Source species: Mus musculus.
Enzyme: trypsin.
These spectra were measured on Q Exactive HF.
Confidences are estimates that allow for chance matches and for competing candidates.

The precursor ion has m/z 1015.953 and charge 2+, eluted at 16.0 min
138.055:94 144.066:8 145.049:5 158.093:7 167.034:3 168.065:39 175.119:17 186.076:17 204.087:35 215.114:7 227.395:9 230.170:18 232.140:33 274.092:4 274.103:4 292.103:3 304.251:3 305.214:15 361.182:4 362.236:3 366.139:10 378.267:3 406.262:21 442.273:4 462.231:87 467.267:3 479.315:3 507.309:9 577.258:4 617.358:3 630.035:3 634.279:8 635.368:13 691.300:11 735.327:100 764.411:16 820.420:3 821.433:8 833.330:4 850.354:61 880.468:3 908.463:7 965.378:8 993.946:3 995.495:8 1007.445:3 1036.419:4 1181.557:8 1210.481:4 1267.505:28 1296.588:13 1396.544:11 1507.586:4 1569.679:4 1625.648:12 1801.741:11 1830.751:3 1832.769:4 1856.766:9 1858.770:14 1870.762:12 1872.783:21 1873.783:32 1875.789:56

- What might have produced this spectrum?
  1) [TMTpro]-TTQEGSSADDTGDTEGR	99%

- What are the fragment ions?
  y1-NH3 = 158.093, y1 = 175.119, y2-NH3 = 215.114, y2 = 232.140, internal-EGS = 274.103, cleaved tag = 305.214, y3 = 361.182, a1 = 378.267, b1 = 406.262, y4 = 462.231, a2 = 479.315, b2 = 507.309, y5 = 577.258, b3-H2O = 617.358, y6 = 634.279, b3 = 635.368, y7 = 735.327, b4 = 764.411, b5 = 821.433, y8-NH3 = 833.330, y8 = 850.354, a6 = 880.468, b6 = 908.463, y9 = 965.378, b7 = 995.495, parent-NH3++ = 1007.445, y10 = 1036.419, b9 = 1181.557, y12 = 1210.481, y13 = 1267.505, b10 = 1296.588, y14 = 1396.544, y15-NH3 = 1507.586, b13 = 1569.679, y16 = 1625.648